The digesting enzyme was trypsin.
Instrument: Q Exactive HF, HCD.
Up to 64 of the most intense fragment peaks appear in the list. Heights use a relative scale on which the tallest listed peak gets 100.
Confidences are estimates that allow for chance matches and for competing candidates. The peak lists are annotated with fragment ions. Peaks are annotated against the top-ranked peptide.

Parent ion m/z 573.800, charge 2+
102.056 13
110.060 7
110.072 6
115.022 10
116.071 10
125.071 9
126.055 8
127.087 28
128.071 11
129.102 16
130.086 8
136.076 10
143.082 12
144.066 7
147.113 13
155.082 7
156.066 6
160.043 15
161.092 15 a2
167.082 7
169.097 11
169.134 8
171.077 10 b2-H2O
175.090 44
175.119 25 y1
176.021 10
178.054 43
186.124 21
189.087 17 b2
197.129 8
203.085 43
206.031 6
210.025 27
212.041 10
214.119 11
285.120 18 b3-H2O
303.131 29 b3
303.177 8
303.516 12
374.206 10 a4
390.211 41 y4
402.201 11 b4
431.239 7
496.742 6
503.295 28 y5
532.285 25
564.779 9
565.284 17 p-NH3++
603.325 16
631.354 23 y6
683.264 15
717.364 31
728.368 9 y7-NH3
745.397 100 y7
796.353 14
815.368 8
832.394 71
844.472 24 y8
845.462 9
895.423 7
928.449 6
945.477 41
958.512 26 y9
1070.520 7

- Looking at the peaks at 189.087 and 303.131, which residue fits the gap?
  gap=114.044; residue=asparagine (N); residue mass=114.043

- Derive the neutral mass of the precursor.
  Using (m/z − 1.00728) × 2, the mass is 1145.585 Da.

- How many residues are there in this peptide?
  Residue count: 11.

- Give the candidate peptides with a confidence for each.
  STNVNQLGSAR (99%)

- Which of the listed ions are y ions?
  y1, y4, y5, y6, y7, y8 and y9.

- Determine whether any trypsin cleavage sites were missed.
  None present.

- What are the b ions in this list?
  b2, b3 and b4.

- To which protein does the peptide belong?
  Chaperonin GroEL (groL, A0ABT6TC91, Cohnella hashimotonis), residues 309 to 319.